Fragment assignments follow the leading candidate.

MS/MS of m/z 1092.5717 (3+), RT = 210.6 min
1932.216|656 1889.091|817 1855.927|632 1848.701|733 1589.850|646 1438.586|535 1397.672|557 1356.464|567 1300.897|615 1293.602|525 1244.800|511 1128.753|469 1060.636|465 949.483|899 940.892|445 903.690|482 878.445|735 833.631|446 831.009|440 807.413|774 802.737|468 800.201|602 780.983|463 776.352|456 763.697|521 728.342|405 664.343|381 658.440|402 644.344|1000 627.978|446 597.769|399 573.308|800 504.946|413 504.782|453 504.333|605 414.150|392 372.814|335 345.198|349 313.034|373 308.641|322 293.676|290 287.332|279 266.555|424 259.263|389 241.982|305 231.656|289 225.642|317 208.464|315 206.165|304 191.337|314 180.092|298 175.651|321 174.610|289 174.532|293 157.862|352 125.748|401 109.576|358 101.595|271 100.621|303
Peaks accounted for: 504.333 -> y3 +AGK(tmt), 345.198 -> b1 +(tmt)-D, 573.308 -> b3 +ID, 644.344 -> b4 +A, 807.413 -> b5 +Y, 878.445 -> b6 +A, 949.483 -> b7 +A
Potential peptides:
#1 (tmt)-DIDAYAASNSGQTSSQFAAGLFNLLAGK(tmt) | high, 90%
Mods: a TMT 6/10/11-plex tag on the N-terminus and a TMT 6/10/11-plex tag on K28
Theoretical neutral mass: 3274.6876 Da
Bonds covered: 7 of 27
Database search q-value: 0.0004
From protein: Uncharacterized protein (MGAL_10B060635, A0A8B6GB76)
Location: 272-299
Species: Mytilus galloprovincialis
Neutral mass: 3274.693 Da
Order taken from the database: I2-D3, S8-L25, A26-K28

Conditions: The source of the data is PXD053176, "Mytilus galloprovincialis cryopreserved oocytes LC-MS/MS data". The sample analysed here came from Mytilus galloprovincialis. Conditions of this sample: material: oocytes; multiplexed conditions: seawater control, DMSO 1.5 M, ethylene glycol 1.5 M, each cryoprotectant with flash freezing or monitored slow freezing; fraction: 7. Digestion protease: trypsin. Note that the instrument was LTQ Orbitrap Elite.